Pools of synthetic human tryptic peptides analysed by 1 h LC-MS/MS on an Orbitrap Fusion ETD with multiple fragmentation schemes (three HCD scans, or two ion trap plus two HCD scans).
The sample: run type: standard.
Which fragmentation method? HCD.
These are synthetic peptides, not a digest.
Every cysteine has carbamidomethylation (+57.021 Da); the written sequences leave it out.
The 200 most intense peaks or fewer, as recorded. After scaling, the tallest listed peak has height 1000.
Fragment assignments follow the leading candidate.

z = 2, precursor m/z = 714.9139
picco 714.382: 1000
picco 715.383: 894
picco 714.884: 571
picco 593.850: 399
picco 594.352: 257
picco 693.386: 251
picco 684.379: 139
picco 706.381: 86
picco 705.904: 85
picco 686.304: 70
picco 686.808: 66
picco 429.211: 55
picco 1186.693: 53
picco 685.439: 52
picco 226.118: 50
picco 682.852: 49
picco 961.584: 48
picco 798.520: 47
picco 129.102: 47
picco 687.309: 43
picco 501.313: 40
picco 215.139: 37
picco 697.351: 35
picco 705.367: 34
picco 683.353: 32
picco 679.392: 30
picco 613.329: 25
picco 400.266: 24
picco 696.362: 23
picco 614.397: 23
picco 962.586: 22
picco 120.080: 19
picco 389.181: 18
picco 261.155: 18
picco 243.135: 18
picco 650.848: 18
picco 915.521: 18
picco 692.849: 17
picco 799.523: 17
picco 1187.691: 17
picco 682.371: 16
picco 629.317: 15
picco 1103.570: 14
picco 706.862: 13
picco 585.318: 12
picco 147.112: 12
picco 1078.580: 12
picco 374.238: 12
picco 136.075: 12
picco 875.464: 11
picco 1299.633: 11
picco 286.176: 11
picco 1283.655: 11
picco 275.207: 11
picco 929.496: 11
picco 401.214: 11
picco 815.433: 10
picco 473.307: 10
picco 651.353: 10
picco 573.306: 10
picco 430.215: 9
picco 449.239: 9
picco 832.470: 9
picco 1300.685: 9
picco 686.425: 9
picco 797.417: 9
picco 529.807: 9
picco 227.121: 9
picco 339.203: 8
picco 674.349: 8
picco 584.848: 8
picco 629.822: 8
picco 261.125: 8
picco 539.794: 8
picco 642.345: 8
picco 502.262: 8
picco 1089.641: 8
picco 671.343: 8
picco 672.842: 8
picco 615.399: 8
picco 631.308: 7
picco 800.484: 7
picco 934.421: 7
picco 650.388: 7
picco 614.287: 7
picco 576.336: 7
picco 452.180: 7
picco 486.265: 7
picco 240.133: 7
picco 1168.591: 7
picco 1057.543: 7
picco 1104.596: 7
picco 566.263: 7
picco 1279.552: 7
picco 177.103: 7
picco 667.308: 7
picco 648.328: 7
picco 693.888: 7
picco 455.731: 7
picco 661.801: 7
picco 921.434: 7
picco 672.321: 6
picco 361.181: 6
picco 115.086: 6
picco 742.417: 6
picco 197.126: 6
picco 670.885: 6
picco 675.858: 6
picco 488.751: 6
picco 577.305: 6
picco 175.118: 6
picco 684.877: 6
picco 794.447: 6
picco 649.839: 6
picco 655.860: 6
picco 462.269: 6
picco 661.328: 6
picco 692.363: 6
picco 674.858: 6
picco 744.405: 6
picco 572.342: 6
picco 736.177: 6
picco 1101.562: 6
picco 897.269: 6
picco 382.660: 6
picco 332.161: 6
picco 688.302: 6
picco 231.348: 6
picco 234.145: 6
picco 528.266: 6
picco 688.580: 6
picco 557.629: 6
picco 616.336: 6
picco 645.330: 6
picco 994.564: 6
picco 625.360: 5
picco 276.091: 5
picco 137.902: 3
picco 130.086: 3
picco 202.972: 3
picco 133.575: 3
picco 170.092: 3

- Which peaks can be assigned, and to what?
    147.112 y1
  400.266 y3
  501.313 y4
  614.397 y5
  685.439 y6
  798.520 y7
  961.584 y8
  1089.641 y9
  1186.693 y10
  593.850 y10++
  650.388 y11++
  243.135 b2
  631.308 b5
  815.433 b7
  129.102 y1-H2O
  130.086 y1-NH3
  584.848 y10-H2O++
  614.287 b5-NH3
  797.417 b7-H2O
  215.139 a2
  705.904 prec-H2O++
  286.176 int ALT
  339.203 int LPQ
  389.181 int PQY
  573.306 int PQYLA
  136.075 immonium Y
  594.352 y10++ iso1
  615.399 y5 iso1
  799.523 y7 iso1
  962.586 y8 iso1
  1187.691 y10 iso1

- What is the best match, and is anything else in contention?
  - ELPQYLALTPRK, very strong, 99%